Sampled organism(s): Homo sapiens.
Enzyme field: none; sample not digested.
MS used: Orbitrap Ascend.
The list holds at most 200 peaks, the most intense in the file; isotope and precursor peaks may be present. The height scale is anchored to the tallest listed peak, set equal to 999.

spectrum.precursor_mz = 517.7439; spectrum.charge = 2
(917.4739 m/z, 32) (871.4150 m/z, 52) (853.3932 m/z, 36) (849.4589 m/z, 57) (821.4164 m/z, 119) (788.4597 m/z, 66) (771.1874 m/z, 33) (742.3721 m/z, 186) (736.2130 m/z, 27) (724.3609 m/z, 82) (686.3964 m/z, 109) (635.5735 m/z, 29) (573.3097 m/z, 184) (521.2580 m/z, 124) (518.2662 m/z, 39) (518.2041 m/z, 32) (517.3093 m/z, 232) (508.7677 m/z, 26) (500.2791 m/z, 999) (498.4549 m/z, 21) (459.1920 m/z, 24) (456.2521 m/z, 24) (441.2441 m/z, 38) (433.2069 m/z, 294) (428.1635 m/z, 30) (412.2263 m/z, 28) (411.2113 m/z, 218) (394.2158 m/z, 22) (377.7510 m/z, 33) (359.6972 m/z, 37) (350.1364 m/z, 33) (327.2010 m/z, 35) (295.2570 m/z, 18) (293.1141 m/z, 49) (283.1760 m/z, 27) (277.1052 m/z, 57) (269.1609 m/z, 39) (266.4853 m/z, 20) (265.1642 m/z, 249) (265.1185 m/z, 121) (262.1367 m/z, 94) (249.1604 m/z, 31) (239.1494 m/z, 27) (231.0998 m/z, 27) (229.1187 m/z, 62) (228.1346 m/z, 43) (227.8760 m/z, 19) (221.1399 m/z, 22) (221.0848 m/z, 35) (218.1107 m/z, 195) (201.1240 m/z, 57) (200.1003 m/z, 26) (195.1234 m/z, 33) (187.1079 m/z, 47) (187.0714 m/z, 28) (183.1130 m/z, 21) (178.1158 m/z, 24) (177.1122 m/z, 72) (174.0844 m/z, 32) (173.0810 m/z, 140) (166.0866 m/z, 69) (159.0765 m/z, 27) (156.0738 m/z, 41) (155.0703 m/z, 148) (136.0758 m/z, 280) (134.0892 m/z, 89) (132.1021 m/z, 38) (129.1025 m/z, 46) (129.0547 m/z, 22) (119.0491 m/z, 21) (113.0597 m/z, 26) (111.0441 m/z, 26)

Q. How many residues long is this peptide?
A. A total of 9 residues.

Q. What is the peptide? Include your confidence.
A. YEDSVATHL
ID confidence: almost certain, 99%

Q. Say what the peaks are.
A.
ion	m/z
y1	132.1021
immonium Y	136.0758
a2	265.1185
y2	269.1609
b2	293.1141
y4	441.2441
y7-18	724.3609
y7	742.3721
y8	871.4150

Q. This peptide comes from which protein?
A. Diacylglycerol kinase eta (DGKH, Q86XP1), residues 488 to 496.

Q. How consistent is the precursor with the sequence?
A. The calculated value is m/z 517.7431, and the resulting error is +1.6 ppm.